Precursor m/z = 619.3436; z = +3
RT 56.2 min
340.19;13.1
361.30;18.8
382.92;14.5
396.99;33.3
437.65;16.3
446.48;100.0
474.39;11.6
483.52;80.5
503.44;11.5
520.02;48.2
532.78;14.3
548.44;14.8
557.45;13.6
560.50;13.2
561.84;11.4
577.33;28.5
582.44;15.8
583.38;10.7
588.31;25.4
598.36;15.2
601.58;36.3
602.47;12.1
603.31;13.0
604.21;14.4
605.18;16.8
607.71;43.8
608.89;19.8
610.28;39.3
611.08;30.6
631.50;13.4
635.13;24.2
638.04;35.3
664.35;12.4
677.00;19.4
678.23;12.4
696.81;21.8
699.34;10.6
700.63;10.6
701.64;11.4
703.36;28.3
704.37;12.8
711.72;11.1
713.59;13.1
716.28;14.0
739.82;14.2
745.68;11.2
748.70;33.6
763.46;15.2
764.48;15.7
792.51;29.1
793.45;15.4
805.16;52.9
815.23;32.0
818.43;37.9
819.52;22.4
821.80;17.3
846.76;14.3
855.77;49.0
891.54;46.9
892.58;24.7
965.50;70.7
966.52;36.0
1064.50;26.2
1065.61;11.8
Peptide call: KVPEQPLVFDDGGIITK
Certainty: 99%
Alternative assignments: none
Elemental formula: C85H138N20O26 | Calculated monoisotopic mass: 1855.0091 Da | Precursor mass error: -0.1 ppm | Share of listed intensity explained: 63% | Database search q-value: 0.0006
Interpreted peaks: 446.48 (b8^2); 483.52 (y9^2); 965.50 (y9); 805.16 (b15^2); 855.77 (b16^2); 520.02 (b9^2); 891.54 (b8); 818.43 (y8); 966.52 (y9 isotope); 638.04 (y12^2); 748.70 (b14^2); 396.99 (b7^2); 815.23 (y15^2); 792.51 (b7); 577.33 (b10^2); 703.36 (y7); 1064.50 (y10); 588.31 (y6); 892.58 (b8 isotope); 635.13 (b11^2); 819.52 (y8 isotope); 361.30 (y3); 764.48 (a7); 793.45 (b7 isotope); 532.78 (y10^2); 340.19 (b6^2); 704.37 (y7 isotope); 1065.61 (y10 isotope); 474.39 (y4)

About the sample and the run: Organism of origin: Magallana gigas. The study asks how hypoxia-reoxygenation stress changes mitochondrial function and the mitochondrial proteome and phosphoproteome of the hypoxia-tolerant Pacific oyster. Gill mitochondria from oysters exposed to normoxia (control), 24 h hypoxia, or hypoxia followed by 1 h reoxygenation were analysed. Total mitochondrial proteome (n=3 per condition) and phosphoprotein-enriched fractions (n=5 per condition) were measured. Proteins were cut into peptides with trypsin. Ions fragmented via CID. Expect fragment mass errors of up to 0.5 m/z.